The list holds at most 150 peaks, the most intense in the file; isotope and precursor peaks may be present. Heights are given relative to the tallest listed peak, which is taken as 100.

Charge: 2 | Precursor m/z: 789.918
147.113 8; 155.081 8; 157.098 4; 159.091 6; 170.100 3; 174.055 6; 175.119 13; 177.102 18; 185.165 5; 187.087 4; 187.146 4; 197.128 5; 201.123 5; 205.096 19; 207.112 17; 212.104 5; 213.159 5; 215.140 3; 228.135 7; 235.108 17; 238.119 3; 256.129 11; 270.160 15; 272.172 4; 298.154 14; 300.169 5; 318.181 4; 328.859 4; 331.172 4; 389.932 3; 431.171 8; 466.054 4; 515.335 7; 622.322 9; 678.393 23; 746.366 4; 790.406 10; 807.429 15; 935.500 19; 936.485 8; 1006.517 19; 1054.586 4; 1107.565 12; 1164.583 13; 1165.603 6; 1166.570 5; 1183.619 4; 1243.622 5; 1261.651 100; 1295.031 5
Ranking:
- GFLPGTAQEYGGIIR (confident, 99%)
Calculated mass: 1577.8202 Da
Share of listed intensity explained: 62%
Taxon: Homo sapiens
Measured neutral mass: 1577.821 Da
Order not fixed by the main ion series: G1-F2, G11-I14
Fragment ions: 175.119 -> y1, 515.335 -> y5, 678.393 -> y6, 807.429 -> y7, 935.500 -> y8, 1006.517 -> y9, 1107.565 -> y10, 1164.583 -> y11, 1261.651 -> y12, 205.096 -> b2, 318.181 -> b3, 1243.622 -> y12-H2O, 622.322 -> y12-H2O²⁺, 187.087 -> b2-H2O, 300.169 -> b3-H2O, 177.102 -> a2, 155.081 -> PG internal, 228.135 -> GGI internal, 238.119 -> PGT-H2O internal, 256.129 -> PGT internal

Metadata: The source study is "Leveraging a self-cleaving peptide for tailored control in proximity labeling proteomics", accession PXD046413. The sample was prepared from Homo sapiens. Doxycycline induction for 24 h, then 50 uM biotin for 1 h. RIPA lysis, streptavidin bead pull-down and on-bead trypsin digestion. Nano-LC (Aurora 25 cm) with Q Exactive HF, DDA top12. The sample: material: cells; extract: streptavidin pull-down of biotinylated proteins. The digesting enzyme was trypsin. Mass spectrometer used: Q Exactive HF. Fragments with a clear isotope pattern were recalculated as singly charged ions.